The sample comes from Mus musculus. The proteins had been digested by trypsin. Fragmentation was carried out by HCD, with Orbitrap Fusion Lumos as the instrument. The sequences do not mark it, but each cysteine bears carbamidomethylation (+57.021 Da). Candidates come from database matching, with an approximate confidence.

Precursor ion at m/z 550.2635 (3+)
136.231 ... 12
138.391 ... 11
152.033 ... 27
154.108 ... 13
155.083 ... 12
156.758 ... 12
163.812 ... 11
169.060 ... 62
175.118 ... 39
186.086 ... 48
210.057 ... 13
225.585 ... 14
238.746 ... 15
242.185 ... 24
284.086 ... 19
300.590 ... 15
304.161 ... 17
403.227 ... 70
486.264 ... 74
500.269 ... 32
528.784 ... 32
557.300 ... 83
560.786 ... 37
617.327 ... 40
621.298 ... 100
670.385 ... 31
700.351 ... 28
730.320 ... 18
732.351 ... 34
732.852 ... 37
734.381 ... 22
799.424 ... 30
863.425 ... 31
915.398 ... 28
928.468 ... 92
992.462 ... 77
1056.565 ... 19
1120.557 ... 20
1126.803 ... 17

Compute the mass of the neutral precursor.
With 1.00728 as the proton mass, (m/z − 1.00728) × 3 = 1647.769 Da.

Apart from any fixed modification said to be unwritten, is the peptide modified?
Yes, this peptide carries deamidation on Q8 and oxidation on M11.

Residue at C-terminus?
The residue is arginine (R).

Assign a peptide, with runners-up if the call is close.
GQDDLKEQ[+0.9840]LAM[+15.9949]VER (secure, 99%)

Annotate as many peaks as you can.
169.060,b2-NH3
175.118,y1
186.086,b2
242.185,internal LK
284.086,b3-NH3
304.161,y2
403.227,y3
486.264,y4-CH4SO
500.269,internal LKEQ[+0.9840]
528.784,y9-CH4SO 2+
557.300,y5-CH4SO
560.786,y9 2+
617.327,y10 2+
621.298,y5
670.385,y6-CH4SO
700.351,y12-CH4SO 2+
732.351,y12 2+
732.852,y12 2+ M+1
734.381,y6
799.424,y7-CH4SO
863.425,y7
915.398,b8
928.468,y8-CH4SO
992.462,y8
1056.565,y9-CH4SO
1120.557,y9

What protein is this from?
Myosin-4 (Myh4, Q5SX39), residues 1667 to 1680.

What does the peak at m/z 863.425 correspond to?
For m/z 863.425, the assignment is y7: the last 7 residues (QLAMVER), charge 1+.

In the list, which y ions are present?
y1, y2, y3, y5, y6, y7, y8, y9, y10 and y12.